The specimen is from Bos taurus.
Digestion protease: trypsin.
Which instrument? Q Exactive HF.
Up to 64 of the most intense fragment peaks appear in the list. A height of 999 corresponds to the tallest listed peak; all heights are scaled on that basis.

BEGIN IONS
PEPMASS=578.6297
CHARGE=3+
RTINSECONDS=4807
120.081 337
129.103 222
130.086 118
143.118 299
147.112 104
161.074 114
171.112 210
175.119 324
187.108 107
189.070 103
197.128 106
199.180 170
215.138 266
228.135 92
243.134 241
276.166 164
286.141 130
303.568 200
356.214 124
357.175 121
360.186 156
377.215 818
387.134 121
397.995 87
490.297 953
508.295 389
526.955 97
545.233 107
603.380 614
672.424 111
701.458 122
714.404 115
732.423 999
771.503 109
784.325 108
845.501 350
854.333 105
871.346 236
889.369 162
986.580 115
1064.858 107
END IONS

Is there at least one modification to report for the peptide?
Negative.

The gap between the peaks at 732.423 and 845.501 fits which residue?
The gap amounts to 113.078; the matching residue is leucine or isoleucine (L/I) at residue mass 113.084.

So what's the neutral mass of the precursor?
The m/z less the proton mass (1.00728), all multiplied by 3, is 1732.867 Da.

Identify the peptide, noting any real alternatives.
GMGTNEDALIEILTTR (99%)

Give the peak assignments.
a2 at 161.074, y1 at 175.119, b2 at 189.070, internal LT-18 at 197.128, internal LT at 215.138, internal IE at 243.134, y2 at 276.166, internal LIE at 356.214, y3-17 at 360.186, y3 at 377.215, y4 at 490.297, y5 at 603.380, y6 at 732.423, y7 at 845.501, b9 at 889.369

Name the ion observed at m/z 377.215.
m/z 377.215, ion y3, the last 3 residues (TTR), charge 1+.